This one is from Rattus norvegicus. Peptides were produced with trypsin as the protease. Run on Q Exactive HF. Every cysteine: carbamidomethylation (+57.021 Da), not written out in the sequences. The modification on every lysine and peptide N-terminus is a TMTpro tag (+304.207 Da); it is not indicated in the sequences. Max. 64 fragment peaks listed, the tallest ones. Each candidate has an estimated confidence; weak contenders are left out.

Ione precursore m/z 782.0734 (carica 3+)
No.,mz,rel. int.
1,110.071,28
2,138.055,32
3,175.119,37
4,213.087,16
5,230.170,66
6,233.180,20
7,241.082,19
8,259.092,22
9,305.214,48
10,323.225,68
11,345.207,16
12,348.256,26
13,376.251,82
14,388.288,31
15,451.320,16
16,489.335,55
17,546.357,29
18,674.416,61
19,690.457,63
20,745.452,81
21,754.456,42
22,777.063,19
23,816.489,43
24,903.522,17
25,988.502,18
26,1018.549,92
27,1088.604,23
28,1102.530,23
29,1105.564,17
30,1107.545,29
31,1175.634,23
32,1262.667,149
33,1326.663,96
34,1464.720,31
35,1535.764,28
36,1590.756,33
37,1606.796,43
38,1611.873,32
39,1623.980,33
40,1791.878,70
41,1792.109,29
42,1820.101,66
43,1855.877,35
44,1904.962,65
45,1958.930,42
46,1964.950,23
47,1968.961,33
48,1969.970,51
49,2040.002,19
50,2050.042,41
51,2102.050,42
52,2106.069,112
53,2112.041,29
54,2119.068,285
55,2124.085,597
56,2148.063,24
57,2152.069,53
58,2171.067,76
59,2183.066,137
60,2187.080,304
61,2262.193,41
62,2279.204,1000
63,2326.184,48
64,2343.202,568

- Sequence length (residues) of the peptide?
  17 residues in total.

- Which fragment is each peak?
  {"175.119": "y(1) +R", "754.456": "y(3) +M(+15.99)K", "1326.663": "y(9)", "1855.877": "y(15)", "1968.961": "y(16) +L", "376.251": "b(1) +A", "489.335": "b(2) +L", "546.357": "b(3) +G", "674.416": "b(4) +Q", "745.452": "b(5) +A", "816.489": "b(6) +A", "903.522": "b(7) +S", "1018.549": "b(8) +D", "1590.756": "b(14)", "690.457": "y(3)-CH4SO", "1088.604": "y(7)-CH4SO", "1175.634": "y(8)-CH4SO", "1262.667": "y(9)-CH4SO", "1464.720": "y(11)-CH4SO", "1535.764": "y(12)-CH4SO", "1606.796": "y(13)-CH4SO", "1791.878": "y(15)-CH4SO", "1904.962": "y(16)-CH4SO", "2152.069": "b(16)-H2O", "348.256": "a(1)", "305.214": "cleaved tag", "1969.970": "y(16) isotope"}

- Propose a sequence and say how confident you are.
  1. ALGQAASDSSGPEDM(+15.99)KR: near certain, 99%

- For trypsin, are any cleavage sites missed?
  Yes, 1: after K16.

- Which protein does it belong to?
  Nodal modulator 1 (Nomo1, D3ZSA9), residues 1204 to 1220.

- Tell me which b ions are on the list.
  b1, b2, b3, b4, b5, b6, b7, b8 and b14.